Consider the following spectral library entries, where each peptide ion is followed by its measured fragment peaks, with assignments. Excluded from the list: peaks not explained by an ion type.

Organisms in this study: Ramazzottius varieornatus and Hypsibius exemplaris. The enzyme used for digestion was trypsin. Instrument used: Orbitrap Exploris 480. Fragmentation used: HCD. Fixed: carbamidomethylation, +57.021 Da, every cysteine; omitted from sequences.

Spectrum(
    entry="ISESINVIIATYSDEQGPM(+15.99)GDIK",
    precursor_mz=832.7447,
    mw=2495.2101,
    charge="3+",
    Mz=[173.128, 201.124, 260.198, 327.206, 399.184, 432.245, 669.360, 676.340, 725.380, 733.354, 743.395, 844.398, 856.475, 861.420, 1105.493, 1174.490, 1192.508, 1355.597, 1456.633, 1509.664, 1527.661],
    rel_int=[19, 31, 24, 25, 15, 18, 15, 33, 27, 100, 47, 13, 28, 21, 19, 19, 59, 22, 21, 13, 18],
    assignment=["a(2)", "b(2)", "y(2)", "internal-INV", "b(4)-H2O", "y(4)", "y(7)-CH4SO", "y(6)", "b(7)-H2O", "y(7)", "b(7)", "y(8)-NH3", "b(8)", "y(8)", "y(10)", "y(11)-H2O", "y(11)", "y(12)", "y(13)", "y(14)-H2O", "y(14)"]
)
Confidence: confident

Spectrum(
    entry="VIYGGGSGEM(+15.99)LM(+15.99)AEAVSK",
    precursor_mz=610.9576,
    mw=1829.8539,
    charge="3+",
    Mz=[185.164, 213.159, 234.145, 404.247, 533.299, 604.331, 751.360, 864.445, 1011.496, 1197.544],
    rel_int=[100, 39, 43, 20, 7, 41, 33, 18, 13, 10],
    assignment=["a(2)", "b(2)", "y(2)", "y(4)", "y(5)", "y(6)", "y(7)", "y(8)", "y(9)", "y(11)"]
)
Confidence: confident

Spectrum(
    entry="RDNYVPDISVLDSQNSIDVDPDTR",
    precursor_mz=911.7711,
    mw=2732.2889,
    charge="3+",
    Mz=[202.083, 213.087, 276.167, 326.171, 413.206, 488.246, 521.752, 530.759, 549.243, 571.287, 603.272, 620.315, 648.311, 702.342, 817.368, 860.391, 930.455, 973.474, 1017.476, 1042.493, 1060.516, 1114.510, 1131.543, 1159.574, 1242.557, 1272.661, 1346.604, 1387.702, 1444.625, 1461.645, 1474.703, 1574.737, 1602.781],
    rel_int=[4, 12, 55, 5, 4, 97, 15, 6, 11, 10, 35, 20, 100, 12, 39, 31, 19, 22, 20, 24, 25, 7, 32, 30, 4, 11, 12, 16, 5, 16, 7, 11, 5],
    assignment=["internal-NS", "internal-PD", "y(2)", "internal-PDI", "internal-PDIS", "y(4)", "b(9)-H2O++", "b(9)++", "b(4)", "b(10)-H2O++", "y(5)", "a(5)", "b(5)", "y(6)", "y(7)", "b(7)", "y(8)", "b(8)", "y(9)", "b(9)-H2O", "b(9)", "y(10)-NH3", "y(10)", "b(10)", "y(11)-NH3", "b(11)", "y(12)", "b(12)", "y(13)-NH3", "y(13)", "b(13)", "y(14)", "b(14)"]
)
Confidence: confident

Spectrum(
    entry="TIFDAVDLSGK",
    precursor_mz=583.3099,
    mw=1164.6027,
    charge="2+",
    Mz=[129.102, 147.113, 187.144, 201.124, 215.139, 229.118, 263.102, 291.166, 334.141, 404.250, 519.279, 618.349, 689.387, 804.413, 944.478, 951.479],
    rel_int=[3, 3, 100, 4, 17, 3, 5, 7, 4, 3, 7, 5, 8, 14, 6, 46],
    assignment=["y(1)-H2O", "y(1)", "a(2)", "internal-LS", "b(2)", "internal-DL", "internal-FD", "y(3)", "internal-FDA", "y(4)", "y(5)", "y(6)", "y(7)", "y(8)", "b(9)-H2O", "y(9)"]
)
Confidence: confident

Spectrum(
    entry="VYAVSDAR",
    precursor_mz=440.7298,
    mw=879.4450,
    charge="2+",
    Mz=[136.076, 143.118, 158.092, 171.113, 175.118, 207.113, 229.129, 235.109, 235.144, 246.156, 263.139, 334.176, 361.182, 373.170, 431.190, 448.215, 547.283, 600.315, 601.299, 618.321, 781.384],
    rel_int=[74, 4, 2, 2, 6, 6, 2, 5, 67, 46, 27, 10, 2, 1, 3, 15, 24, 2, 1, 100, 30],
    assignment=["immonium Y", "internal-AV-CO", "y(1)-NH3", "internal-AV", "y(1)", "internal-YA-CO", "y(2)-NH3", "internal-YA", "a(2)", "y(2)", "b(2)", "b(3)", "y(3)", "internal-AVSD", "y(4)-NH3", "y(4)", "y(5)", "y(6)-H2O", "y(6)-NH3", "y(6)", "y(7)"]
)
Confidence: confident